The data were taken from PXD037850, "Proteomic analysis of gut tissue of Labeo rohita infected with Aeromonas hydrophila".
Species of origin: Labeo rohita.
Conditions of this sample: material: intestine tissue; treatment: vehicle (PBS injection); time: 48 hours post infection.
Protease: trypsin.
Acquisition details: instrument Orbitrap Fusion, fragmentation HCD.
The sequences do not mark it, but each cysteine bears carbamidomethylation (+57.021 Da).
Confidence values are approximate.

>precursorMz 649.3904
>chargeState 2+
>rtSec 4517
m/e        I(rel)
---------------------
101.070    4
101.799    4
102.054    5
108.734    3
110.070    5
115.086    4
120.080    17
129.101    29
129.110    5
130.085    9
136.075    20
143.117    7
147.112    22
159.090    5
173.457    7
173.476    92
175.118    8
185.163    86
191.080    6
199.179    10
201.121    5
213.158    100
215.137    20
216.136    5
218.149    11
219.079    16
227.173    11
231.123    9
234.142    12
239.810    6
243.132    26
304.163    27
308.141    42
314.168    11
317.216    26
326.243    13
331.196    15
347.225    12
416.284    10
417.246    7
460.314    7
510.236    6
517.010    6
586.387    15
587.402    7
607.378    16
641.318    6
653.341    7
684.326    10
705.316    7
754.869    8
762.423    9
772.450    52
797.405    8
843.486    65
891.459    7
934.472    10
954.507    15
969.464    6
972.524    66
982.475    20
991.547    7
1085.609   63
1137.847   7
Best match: VLLEAGEGLVGLK
Probability: 0.99
PTMs: none
Chemical formula: C59H104N14O18
Precursor error: +0.7 ppm
Cleavages seen: 8 of 12
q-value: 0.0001
Precursor neutral mass: 1296.766 Da
Peak assignments:
b2	213.158
a2	185.163
y10	972.524
y9	843.486
y11	1085.609
y8	772.450
y1-H2O	129.101
int. LE	243.132
y3	317.216
y1	147.112
int. LE-CO	215.137
y6	586.387
b3	326.243
int. LL	227.173
int. LEA	314.168
y4	416.284
int. LL-CO	199.179
y1-NH3	130.085
imm E	102.054